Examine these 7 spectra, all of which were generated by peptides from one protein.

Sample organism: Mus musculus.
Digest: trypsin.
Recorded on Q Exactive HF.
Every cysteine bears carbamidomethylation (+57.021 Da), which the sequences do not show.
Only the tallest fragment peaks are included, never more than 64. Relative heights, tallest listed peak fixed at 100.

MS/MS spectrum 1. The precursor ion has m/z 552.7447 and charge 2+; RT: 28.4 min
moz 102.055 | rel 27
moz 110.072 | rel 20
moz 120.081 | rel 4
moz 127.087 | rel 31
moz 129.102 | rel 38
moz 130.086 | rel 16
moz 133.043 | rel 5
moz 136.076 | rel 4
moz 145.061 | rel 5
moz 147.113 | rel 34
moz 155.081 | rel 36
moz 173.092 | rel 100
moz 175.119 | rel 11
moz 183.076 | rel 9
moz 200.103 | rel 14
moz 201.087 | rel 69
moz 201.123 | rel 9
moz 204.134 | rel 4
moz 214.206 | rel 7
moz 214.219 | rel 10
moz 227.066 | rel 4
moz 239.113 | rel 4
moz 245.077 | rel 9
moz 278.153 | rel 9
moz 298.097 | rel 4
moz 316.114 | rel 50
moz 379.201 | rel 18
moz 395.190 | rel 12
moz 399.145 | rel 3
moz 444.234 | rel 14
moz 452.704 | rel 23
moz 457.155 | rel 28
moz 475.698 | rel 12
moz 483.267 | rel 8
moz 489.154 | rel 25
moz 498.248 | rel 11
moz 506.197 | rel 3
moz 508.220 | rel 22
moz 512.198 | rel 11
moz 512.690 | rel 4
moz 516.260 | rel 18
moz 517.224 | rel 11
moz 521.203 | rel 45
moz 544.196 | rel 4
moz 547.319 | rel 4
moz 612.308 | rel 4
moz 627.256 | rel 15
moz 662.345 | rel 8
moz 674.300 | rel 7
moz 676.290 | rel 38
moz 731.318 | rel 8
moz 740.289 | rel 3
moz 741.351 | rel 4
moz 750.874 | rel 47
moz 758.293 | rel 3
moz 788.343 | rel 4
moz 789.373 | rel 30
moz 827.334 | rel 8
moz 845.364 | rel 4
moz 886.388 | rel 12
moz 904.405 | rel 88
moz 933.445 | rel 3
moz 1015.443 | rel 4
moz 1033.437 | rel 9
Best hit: AEDLCHTMK
Probability: 99%
Peak assignments:
moz 102.055 | rel 27 | ann imm(E)
moz 110.072 | rel 20 | ann imm(H)
moz 120.081 | rel 4 | ann none
moz 127.087 | rel 31 | ann none
moz 129.102 | rel 38 | ann y1-18
moz 130.086 | rel 16 | ann y1-17
moz 133.043 | rel 5 | ann imm(C(cam))
moz 136.076 | rel 4 | ann none
moz 145.061 | rel 5 | ann none
moz 147.113 | rel 34 | ann y1
moz 155.081 | rel 36 | ann none
moz 173.092 | rel 100 | ann a2
moz 175.119 | rel 11 | ann none
moz 183.076 | rel 9 | ann b2-18
moz 200.103 | rel 14 | ann none
moz 201.087 | rel 69 | ann b2
moz 201.123 | rel 9 | ann none
moz 204.134 | rel 4 | ann none
moz 214.206 | rel 7 | ann none
moz 214.219 | rel 10 | ann none
moz 227.066 | rel 4 | ann int. ED-18
moz 239.113 | rel 4 | ann int. HT
moz 245.077 | rel 9 | ann int. ED
moz 278.153 | rel 9 | ann y2
moz 298.097 | rel 4 | ann int. CH
moz 316.114 | rel 50 | ann b3
moz 379.201 | rel 18 | ann y3
moz 395.190 | rel 12 | ann y6^2
moz 399.145 | rel 3 | ann int. CHT
moz 444.234 | rel 14 | ann none
moz 452.704 | rel 23 | ann y7^2
moz 457.155 | rel 28 | ann none
moz 475.698 | rel 12 | ann none
moz 483.267 | rel 8 | ann none
moz 489.154 | rel 25 | ann none
moz 498.248 | rel 11 | ann y4-18
moz 506.197 | rel 3 | ann none
moz 508.220 | rel 22 | ann y8-18^2
moz 512.198 | rel 11 | ann none
moz 512.690 | rel 4 | ann none
moz 516.260 | rel 18 | ann y4
moz 517.224 | rel 11 | ann y8^2
moz 521.203 | rel 45 | ann none
moz 544.196 | rel 4 | ann none
moz 547.319 | rel 4 | ann none
moz 612.308 | rel 4 | ann none
moz 627.256 | rel 15 | ann none
moz 662.345 | rel 8 | ann none
moz 674.300 | rel 7 | ann none
moz 676.290 | rel 38 | ann y5
moz 731.318 | rel 8 | ann none
moz 740.289 | rel 3 | ann none
moz 741.351 | rel 4 | ann none
moz 750.874 | rel 47 | ann none
moz 758.293 | rel 3 | ann none
moz 788.343 | rel 4 | ann none
moz 789.373 | rel 30 | ann y6
moz 827.334 | rel 8 | ann b7
moz 845.364 | rel 4 | ann none
moz 886.388 | rel 12 | ann y7-18
moz 904.405 | rel 88 | ann y7
moz 933.445 | rel 3 | ann none
moz 1015.443 | rel 4 | ann none
moz 1033.437 | rel 9 | ann y8

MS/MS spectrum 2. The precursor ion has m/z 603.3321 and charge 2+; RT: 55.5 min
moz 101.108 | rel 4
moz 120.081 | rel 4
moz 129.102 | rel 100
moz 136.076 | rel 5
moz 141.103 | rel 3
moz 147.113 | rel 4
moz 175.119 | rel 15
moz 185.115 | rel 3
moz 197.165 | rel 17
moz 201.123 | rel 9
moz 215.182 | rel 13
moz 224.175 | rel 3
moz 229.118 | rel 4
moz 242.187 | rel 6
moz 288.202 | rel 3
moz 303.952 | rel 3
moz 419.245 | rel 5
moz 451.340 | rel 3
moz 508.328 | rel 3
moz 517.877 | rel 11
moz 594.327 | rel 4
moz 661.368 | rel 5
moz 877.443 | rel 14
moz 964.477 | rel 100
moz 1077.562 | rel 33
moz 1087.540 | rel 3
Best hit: KISSELEMLR
Probability: 99%
Peak assignments:
moz 101.108 | rel 4 | ann a1
moz 120.081 | rel 4 | ann none
moz 129.102 | rel 100 | ann none
moz 136.076 | rel 5 | ann none
moz 141.103 | rel 3 | ann none
moz 147.113 | rel 4 | ann none
moz 175.119 | rel 15 | ann y1
moz 185.115 | rel 3 | ann none
moz 197.165 | rel 17 | ann none
moz 201.123 | rel 9 | ann int. IS
moz 215.182 | rel 13 | ann none
moz 224.175 | rel 3 | ann b2-18
moz 229.118 | rel 4 | ann none
moz 242.187 | rel 6 | ann b2
moz 288.202 | rel 3 | ann y2
moz 303.952 | rel 3 | ann none
moz 419.245 | rel 5 | ann y3
moz 451.340 | rel 3 | ann none
moz 508.328 | rel 3 | ann none
moz 517.877 | rel 11 | ann none
moz 594.327 | rel 4 | ann precursor-18^2
moz 661.368 | rel 5 | ann y5
moz 877.443 | rel 14 | ann y7
moz 964.477 | rel 100 | ann y8
moz 1077.562 | rel 33 | ann y9
moz 1087.540 | rel 3 | ann none

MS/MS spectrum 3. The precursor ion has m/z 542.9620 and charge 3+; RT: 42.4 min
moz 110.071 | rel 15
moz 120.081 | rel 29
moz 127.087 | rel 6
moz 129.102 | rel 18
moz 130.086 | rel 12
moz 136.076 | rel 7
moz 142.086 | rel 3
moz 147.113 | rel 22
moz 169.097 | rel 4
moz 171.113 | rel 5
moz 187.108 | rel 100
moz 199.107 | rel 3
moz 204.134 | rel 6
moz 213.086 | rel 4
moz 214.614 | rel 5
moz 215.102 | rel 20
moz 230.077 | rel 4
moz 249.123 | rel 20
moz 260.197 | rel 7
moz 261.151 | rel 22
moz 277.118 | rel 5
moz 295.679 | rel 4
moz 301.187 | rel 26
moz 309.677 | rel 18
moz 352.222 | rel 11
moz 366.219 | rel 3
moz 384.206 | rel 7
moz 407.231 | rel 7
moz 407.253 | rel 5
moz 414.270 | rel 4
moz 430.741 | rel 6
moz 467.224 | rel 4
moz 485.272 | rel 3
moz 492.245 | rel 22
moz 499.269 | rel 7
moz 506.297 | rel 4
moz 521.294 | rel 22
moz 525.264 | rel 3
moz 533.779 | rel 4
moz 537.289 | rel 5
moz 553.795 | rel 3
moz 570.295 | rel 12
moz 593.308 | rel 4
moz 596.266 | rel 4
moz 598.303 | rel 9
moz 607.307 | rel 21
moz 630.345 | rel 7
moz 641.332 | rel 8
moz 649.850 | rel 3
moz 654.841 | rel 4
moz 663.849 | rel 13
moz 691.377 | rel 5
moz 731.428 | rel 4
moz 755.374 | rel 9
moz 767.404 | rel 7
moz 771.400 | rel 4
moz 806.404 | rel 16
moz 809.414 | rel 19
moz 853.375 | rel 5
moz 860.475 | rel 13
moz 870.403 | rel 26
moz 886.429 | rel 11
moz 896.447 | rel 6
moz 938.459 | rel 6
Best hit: RIHNPLEHSELPGK
Probability: 99%
Peak assignments:
moz 110.071 | rel 15 | ann imm(H)
moz 120.081 | rel 29 | ann none
moz 127.087 | rel 6 | ann b2-17^2
moz 129.102 | rel 18 | ann y1-18
moz 130.086 | rel 12 | ann y1-17
moz 136.076 | rel 7 | ann none
moz 142.086 | rel 3 | ann none
moz 147.113 | rel 22 | ann y1
moz 169.097 | rel 4 | ann none
moz 171.113 | rel 5 | ann none
moz 187.108 | rel 100 | ann y2-17
moz 199.107 | rel 3 | ann none
moz 204.134 | rel 6 | ann y2
moz 213.086 | rel 4 | ann none
moz 214.614 | rel 5 | ann none
moz 215.102 | rel 20 | ann none
moz 230.077 | rel 4 | ann none
moz 249.123 | rel 20 | ann none
moz 260.197 | rel 7 | ann none
moz 261.151 | rel 22 | ann b4^2
moz 277.118 | rel 5 | ann none
moz 295.679 | rel 4 | ann none
moz 301.187 | rel 26 | ann y3
moz 309.677 | rel 18 | ann b5^2
moz 352.222 | rel 11 | ann none
moz 366.219 | rel 3 | ann b6^2
moz 384.206 | rel 7 | ann y7^2
moz 407.231 | rel 7 | ann none
moz 407.253 | rel 5 | ann b3
moz 414.270 | rel 4 | ann y4
moz 430.741 | rel 6 | ann b7^2
moz 467.224 | rel 4 | ann int. LEHS
moz 485.272 | rel 3 | ann none
moz 492.245 | rel 22 | ann none
moz 499.269 | rel 7 | ann b8^2
moz 506.297 | rel 4 | ann none
moz 521.294 | rel 22 | ann b4
moz 525.264 | rel 3 | ann none
moz 533.779 | rel 4 | ann b9-18^2
moz 537.289 | rel 5 | ann precursor-17^3
moz 553.795 | rel 3 | ann y10^2
moz 570.295 | rel 12 | ann none
moz 593.308 | rel 4 | ann none
moz 596.266 | rel 4 | ann none
moz 598.303 | rel 9 | ann b10-18^2
moz 607.307 | rel 21 | ann b10^2
moz 630.345 | rel 7 | ann y6
moz 641.332 | rel 8 | ann none
moz 649.850 | rel 3 | ann none
moz 654.841 | rel 4 | ann b11-18^2
moz 663.849 | rel 13 | ann b11^2
moz 691.377 | rel 5 | ann none
moz 731.428 | rel 4 | ann b6
moz 755.374 | rel 9 | ann none
moz 767.404 | rel 7 | ann y7
moz 771.400 | rel 4 | ann none
moz 806.404 | rel 16 | ann none
moz 809.414 | rel 19 | ann none
moz 853.375 | rel 5 | ann none
moz 860.475 | rel 13 | ann b7
moz 870.403 | rel 26 | ann none
moz 886.429 | rel 11 | ann none
moz 896.447 | rel 6 | ann y8
moz 938.459 | rel 6 | ann none

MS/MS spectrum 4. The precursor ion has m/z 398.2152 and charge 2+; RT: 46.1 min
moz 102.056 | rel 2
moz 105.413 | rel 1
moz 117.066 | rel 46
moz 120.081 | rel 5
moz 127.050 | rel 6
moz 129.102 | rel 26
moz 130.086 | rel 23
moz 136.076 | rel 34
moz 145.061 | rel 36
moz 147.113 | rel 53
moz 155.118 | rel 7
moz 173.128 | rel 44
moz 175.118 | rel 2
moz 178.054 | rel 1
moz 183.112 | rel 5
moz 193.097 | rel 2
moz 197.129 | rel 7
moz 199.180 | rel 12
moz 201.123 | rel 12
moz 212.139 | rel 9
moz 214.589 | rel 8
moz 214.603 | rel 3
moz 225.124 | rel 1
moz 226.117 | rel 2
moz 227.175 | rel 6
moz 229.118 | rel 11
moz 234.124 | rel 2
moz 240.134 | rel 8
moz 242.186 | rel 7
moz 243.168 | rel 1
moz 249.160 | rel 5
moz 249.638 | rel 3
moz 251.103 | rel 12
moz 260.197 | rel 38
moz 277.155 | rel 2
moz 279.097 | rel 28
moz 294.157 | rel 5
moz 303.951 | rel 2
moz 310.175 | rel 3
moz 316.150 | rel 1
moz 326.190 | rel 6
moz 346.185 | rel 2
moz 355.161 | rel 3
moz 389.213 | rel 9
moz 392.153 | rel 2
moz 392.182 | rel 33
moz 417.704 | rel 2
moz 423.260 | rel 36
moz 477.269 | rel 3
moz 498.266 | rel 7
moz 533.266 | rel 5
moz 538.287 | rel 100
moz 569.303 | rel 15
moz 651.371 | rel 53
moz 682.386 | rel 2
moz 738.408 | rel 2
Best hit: GSLDYLK
Probability: 99%
Peak assignments:
moz 102.056 | rel 2 | ann none
moz 105.413 | rel 1 | ann none
moz 117.066 | rel 46 | ann a2
moz 120.081 | rel 5 | ann none
moz 127.050 | rel 6 | ann b2-18
moz 129.102 | rel 26 | ann y1-18
moz 130.086 | rel 23 | ann y1-17
moz 136.076 | rel 34 | ann imm(Y)
moz 145.061 | rel 36 | ann b2
moz 147.113 | rel 53 | ann y1
moz 155.118 | rel 7 | ann none
moz 173.128 | rel 44 | ann int. SL-28
moz 175.118 | rel 2 | ann none
moz 178.054 | rel 1 | ann none
moz 183.112 | rel 5 | ann int. SL-18
moz 193.097 | rel 2 | ann none
moz 197.129 | rel 7 | ann none
moz 199.180 | rel 12 | ann none
moz 201.123 | rel 12 | ann int. SL
moz 212.139 | rel 9 | ann none
moz 214.589 | rel 8 | ann none
moz 214.603 | rel 3 | ann none
moz 225.124 | rel 1 | ann none
moz 226.117 | rel 2 | ann none
moz 227.175 | rel 6 | ann none
moz 229.118 | rel 11 | ann int. LD
moz 234.124 | rel 2 | ann none
moz 240.134 | rel 8 | ann b3-18
moz 242.186 | rel 7 | ann y2-18
moz 243.168 | rel 1 | ann y2-17
moz 249.160 | rel 5 | ann int. YL-28
moz 249.638 | rel 3 | ann none
moz 251.103 | rel 12 | ann int. DY-28
moz 260.197 | rel 38 | ann y2
moz 277.155 | rel 2 | ann int. YL
moz 279.097 | rel 28 | ann int. DY
moz 294.157 | rel 5 | ann none
moz 303.951 | rel 2 | ann none
moz 310.175 | rel 3 | ann none
moz 316.150 | rel 1 | ann int. SLD
moz 326.190 | rel 6 | ann y5^2
moz 346.185 | rel 2 | ann none
moz 355.161 | rel 3 | ann b4-18
moz 389.213 | rel 9 | ann precursor-18^2
moz 392.153 | rel 2 | ann none
moz 392.182 | rel 33 | ann int. LDY
moz 417.704 | rel 2 | ann none
moz 423.260 | rel 36 | ann y3
moz 477.269 | rel 3 | ann none
moz 498.266 | rel 7 | ann none
moz 533.266 | rel 5 | ann none
moz 538.287 | rel 100 | ann y4
moz 569.303 | rel 15 | ann none
moz 651.371 | rel 53 | ann y5
moz 682.386 | rel 2 | ann none
moz 738.408 | rel 2 | ann y6

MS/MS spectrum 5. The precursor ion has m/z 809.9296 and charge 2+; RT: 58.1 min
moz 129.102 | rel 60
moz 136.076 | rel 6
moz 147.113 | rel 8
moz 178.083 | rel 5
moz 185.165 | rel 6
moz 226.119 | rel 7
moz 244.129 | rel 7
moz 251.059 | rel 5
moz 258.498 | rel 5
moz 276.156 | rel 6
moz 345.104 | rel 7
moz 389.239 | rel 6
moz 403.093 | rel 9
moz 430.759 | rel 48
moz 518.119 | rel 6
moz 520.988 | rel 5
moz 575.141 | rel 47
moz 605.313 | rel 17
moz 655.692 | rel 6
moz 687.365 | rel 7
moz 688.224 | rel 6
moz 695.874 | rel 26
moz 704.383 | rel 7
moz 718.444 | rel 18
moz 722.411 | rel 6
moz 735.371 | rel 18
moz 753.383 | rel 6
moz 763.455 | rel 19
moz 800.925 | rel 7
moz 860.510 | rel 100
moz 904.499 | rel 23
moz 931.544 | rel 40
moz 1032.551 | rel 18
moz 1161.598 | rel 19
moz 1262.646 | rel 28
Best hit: LDKTEQSLVSELEK
Probability: 99%
Peak assignments:
moz 129.102 | rel 60 | ann y1-18
moz 136.076 | rel 6 | ann none
moz 147.113 | rel 8 | ann y1
moz 178.083 | rel 5 | ann none
moz 185.165 | rel 6 | ann none
moz 226.119 | rel 7 | ann none
moz 244.129 | rel 7 | ann none
moz 251.059 | rel 5 | ann none
moz 258.498 | rel 5 | ann none
moz 276.156 | rel 6 | ann y2
moz 345.104 | rel 7 | ann none
moz 389.239 | rel 6 | ann y3
moz 403.093 | rel 9 | ann none
moz 430.759 | rel 48 | ann none
moz 518.119 | rel 6 | ann none
moz 520.988 | rel 5 | ann none
moz 575.141 | rel 47 | ann none
moz 605.313 | rel 17 | ann y5
moz 655.692 | rel 6 | ann none
moz 687.365 | rel 7 | ann none
moz 688.224 | rel 6 | ann none
moz 695.874 | rel 26 | ann y12^2
moz 704.383 | rel 7 | ann y6
moz 718.444 | rel 18 | ann none
moz 722.411 | rel 6 | ann none
moz 735.371 | rel 18 | ann none
moz 753.383 | rel 6 | ann y13^2
moz 763.455 | rel 19 | ann none
moz 800.925 | rel 7 | ann precursor-18^2
moz 860.510 | rel 100 | ann none
moz 904.499 | rel 23 | ann y8
moz 931.544 | rel 40 | ann none
moz 1032.551 | rel 18 | ann y9
moz 1161.598 | rel 19 | ann y10
moz 1262.646 | rel 28 | ann y11

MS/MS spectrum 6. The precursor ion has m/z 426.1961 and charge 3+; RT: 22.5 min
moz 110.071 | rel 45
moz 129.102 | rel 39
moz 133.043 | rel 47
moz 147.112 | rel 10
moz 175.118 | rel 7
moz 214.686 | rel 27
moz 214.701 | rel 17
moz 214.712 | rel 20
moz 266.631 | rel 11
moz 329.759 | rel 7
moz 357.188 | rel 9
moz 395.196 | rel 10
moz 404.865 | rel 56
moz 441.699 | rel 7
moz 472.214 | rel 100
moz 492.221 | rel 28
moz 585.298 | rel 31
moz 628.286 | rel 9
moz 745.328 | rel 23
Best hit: RAEDLCHTM[+15.9949]K
Probability: 99%
Peak assignments:
moz 110.071 | rel 45 | ann imm(H)
moz 129.102 | rel 39 | ann y1-18
moz 133.043 | rel 47 | ann imm(C(cam))
moz 147.112 | rel 10 | ann y1
moz 175.118 | rel 7 | ann none
moz 214.686 | rel 27 | ann none
moz 214.701 | rel 17 | ann none
moz 214.712 | rel 20 | ann none
moz 266.631 | rel 11 | ann y4^2
moz 329.759 | rel 7 | ann none
moz 357.188 | rel 9 | ann b3
moz 395.196 | rel 10 | ann y3
moz 404.865 | rel 56 | ann precursor-64^3
moz 441.699 | rel 7 | ann b7^2
moz 472.214 | rel 100 | ann b4
moz 492.221 | rel 28 | ann b8^2
moz 585.298 | rel 31 | ann b5
moz 628.286 | rel 9 | ann y5-64
moz 745.328 | rel 23 | ann b6

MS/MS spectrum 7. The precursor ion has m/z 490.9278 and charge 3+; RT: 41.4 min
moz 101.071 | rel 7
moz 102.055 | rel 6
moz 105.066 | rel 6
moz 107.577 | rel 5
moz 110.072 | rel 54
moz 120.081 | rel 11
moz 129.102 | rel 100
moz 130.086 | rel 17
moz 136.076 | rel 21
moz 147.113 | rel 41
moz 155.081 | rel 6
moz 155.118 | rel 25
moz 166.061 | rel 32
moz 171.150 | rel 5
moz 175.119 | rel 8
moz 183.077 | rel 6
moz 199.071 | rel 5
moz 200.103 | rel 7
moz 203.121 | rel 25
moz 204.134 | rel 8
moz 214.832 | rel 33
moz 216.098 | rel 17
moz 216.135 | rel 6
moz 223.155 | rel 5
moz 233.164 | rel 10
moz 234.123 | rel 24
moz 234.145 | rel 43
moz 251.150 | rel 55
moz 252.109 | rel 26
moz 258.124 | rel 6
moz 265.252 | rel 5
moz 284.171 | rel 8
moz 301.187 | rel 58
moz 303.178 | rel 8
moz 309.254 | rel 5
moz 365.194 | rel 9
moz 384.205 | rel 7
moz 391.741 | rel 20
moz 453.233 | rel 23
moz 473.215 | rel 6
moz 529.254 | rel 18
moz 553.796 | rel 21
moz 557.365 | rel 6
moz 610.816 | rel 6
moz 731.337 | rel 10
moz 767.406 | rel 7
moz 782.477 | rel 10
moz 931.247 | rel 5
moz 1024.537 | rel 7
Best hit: IHNPLEHSELPGK
Probability: 99%
Peak assignments:
moz 101.071 | rel 7 | ann none
moz 102.055 | rel 6 | ann imm(E)
moz 105.066 | rel 6 | ann none
moz 107.577 | rel 5 | ann none
moz 110.072 | rel 54 | ann imm(H)
moz 120.081 | rel 11 | ann none
moz 129.102 | rel 100 | ann y1-18
moz 130.086 | rel 17 | ann y1-17
moz 136.076 | rel 21 | ann none
moz 147.113 | rel 41 | ann y1
moz 155.081 | rel 6 | ann none
moz 155.118 | rel 25 | ann none
moz 166.061 | rel 32 | ann none
moz 171.150 | rel 5 | ann none
moz 175.119 | rel 8 | ann none
moz 183.077 | rel 6 | ann none
moz 199.071 | rel 5 | ann none
moz 200.103 | rel 7 | ann none
moz 203.121 | rel 25 | ann none
moz 204.134 | rel 8 | ann y2
moz 214.832 | rel 33 | ann none
moz 216.098 | rel 17 | ann none
moz 216.135 | rel 6 | ann none
moz 223.155 | rel 5 | ann a2
moz 233.164 | rel 10 | ann none
moz 234.123 | rel 24 | ann none
moz 234.145 | rel 43 | ann none
moz 251.150 | rel 55 | ann b2
moz 252.109 | rel 26 | ann none
moz 258.124 | rel 6 | ann none
moz 265.252 | rel 5 | ann none
moz 284.171 | rel 8 | ann none
moz 301.187 | rel 58 | ann y3
moz 303.178 | rel 8 | ann none
moz 309.254 | rel 5 | ann none
moz 365.194 | rel 9 | ann b3
moz 384.205 | rel 7 | ann y7^2
moz 391.741 | rel 20 | ann none
moz 453.233 | rel 23 | ann y12^3
moz 473.215 | rel 6 | ann none
moz 529.254 | rel 18 | ann b9^2
moz 553.796 | rel 21 | ann y10^2
moz 557.365 | rel 6 | ann none
moz 610.816 | rel 6 | ann y11^2
moz 731.337 | rel 10 | ann none
moz 767.406 | rel 7 | ann y7
moz 782.477 | rel 10 | ann none
moz 931.247 | rel 5 | ann none
moz 1024.537 | rel 7 | ann none

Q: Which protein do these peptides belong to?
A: Leucine zipper protein 1 (Luzp1, Q8R4U7).

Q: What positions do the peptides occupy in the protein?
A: RAEDLCHTMK (84-93), AEDLCHTMK (85-93), KISSELEMLR (150-159), LDKTEQSLVSELEK (172-185), GSLDYLK (260-266), RIHNPLEHSELPGK (1030-1043), IHNPLEHSELPGK (1031-1043).

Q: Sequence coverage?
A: The coverage comes to 55 of 1068 residues, or 5%.